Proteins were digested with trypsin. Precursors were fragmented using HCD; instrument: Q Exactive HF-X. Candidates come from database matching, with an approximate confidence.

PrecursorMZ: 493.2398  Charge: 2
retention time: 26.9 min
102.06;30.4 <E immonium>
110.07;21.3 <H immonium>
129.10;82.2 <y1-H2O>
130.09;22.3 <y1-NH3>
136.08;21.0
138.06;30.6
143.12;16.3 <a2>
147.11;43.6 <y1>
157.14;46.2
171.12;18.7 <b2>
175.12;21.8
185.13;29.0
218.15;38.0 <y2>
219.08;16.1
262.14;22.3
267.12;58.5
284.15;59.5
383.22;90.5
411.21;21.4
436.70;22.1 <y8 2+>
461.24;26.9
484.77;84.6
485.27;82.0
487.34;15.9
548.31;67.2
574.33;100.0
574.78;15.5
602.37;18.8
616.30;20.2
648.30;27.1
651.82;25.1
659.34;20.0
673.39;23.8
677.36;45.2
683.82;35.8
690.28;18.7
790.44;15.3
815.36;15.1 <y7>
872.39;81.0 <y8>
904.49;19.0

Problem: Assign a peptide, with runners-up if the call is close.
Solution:
1) IGEDDHTAK 0.98

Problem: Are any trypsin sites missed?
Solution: No, none.

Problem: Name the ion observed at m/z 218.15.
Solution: m/z 218.15 is y2: the last 2 residues (AK), charge 1+.